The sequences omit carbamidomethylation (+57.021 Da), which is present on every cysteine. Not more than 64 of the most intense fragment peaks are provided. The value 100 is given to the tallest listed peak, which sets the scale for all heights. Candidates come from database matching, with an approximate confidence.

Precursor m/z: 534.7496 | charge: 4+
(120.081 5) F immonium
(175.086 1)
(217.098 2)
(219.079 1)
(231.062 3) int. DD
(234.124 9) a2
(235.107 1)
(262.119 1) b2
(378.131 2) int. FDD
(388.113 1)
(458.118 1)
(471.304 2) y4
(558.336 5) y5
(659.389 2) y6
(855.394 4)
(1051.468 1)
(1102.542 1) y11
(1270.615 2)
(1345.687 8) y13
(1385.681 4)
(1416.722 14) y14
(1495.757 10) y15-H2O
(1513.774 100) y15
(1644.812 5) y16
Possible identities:
#1 NFDDMPASRPGSSDTSARPK | 0.90
Modified residues: none
Chemical formula: C87H138N28O33S
Precursor mass error: -0.4 ppm
Share of listed intensity explained: 90%
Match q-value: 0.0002
Taxon: Trichoplusia ni
Precursor neutral mass: 2134.969 Da
Order taken from the database: N1-F2, S8-R9, P10-D14, A17-K20

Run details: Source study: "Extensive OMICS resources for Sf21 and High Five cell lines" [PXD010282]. Organisms in this study: Spodoptera frugiperda and Trichoplusia ni. Conditions of this sample: strain: High Five; material: cells; extract: tryptic peptides, high pH reversed-phase prefractionated; method: MaxQuant Andromeda peak list, HCD FTMS. Peptides were generated by digestion with trypsin. Note that fragments of known charge are reported as if singly charged.